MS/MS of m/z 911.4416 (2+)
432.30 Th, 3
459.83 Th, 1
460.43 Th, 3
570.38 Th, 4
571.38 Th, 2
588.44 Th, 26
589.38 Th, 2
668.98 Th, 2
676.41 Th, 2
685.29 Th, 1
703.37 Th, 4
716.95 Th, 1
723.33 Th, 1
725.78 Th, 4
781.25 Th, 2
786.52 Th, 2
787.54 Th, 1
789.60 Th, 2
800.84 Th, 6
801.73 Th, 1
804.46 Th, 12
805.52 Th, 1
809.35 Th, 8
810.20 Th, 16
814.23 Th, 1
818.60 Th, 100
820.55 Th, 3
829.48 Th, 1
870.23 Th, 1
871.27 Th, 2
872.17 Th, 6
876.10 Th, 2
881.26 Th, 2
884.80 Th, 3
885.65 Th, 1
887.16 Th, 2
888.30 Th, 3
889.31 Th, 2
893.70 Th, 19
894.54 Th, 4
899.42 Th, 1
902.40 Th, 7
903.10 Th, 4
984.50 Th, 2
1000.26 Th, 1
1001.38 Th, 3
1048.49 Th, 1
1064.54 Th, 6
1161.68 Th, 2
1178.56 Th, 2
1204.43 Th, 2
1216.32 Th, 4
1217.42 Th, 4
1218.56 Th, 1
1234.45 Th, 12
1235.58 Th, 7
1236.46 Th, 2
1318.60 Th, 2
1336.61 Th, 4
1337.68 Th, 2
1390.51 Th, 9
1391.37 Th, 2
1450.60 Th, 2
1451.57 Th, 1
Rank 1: ADGQNTGNFLTDRPSTK
Reliability: very high, 99%
Elemental formula: C75H120N24O29
Error: +1.8 ppm
Intensity explained: 64%
Backbone bonds with an ion: 9 of 16
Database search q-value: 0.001
Organism: Oryza sativa
Observed mass: 1820.869 Da
Order not fixed by the main ion series: A1-D2, G3-Q4, T6-G7, F9-L10, P14-K17
What each peak is:
mz,ion
432.30,y(4)
588.44,y(5)
703.37,y(6)
804.46,y(7)
1064.54,y(9)
1178.56,y(10)
1336.61,y(12)
668.98,y(12)++
1450.60,y(13)
725.78,y(13)++
818.60,y(15)++
1234.45,b(12)
1390.51,b(13)
786.52,y(7)-H2O
809.35,y(15)-H2O++
888.30,b(9)-NH3
1001.38,b(10)-NH3
902.40,prec-H2O++
589.38,y(5) iso1
805.52,y(7) iso1
889.31,b(9)-NH3 iso1
1337.68,y(12) iso1
1391.37,b(13) iso1
1451.57,y(13) iso1

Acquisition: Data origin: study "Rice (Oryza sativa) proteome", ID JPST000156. The biological material was derived from Oryza sativa. Shotgun proteogenomics of undifferentiated cultured rice cells to build a proteome database that maps peptides to the rice genome and finds novel gene features. Tryptic digests were analysed unfractionated or after strong cation exchange or isoelectric focusing fractionation. Sample conditions: material: undifferentiated cultured cells; extract: tryptic digest; fraction: IEF fraction 4. enzyme=trypsin. The instrument in this experiment was LTQ Orbitrap. MS2 resolution: low (0.5 m/z tolerance).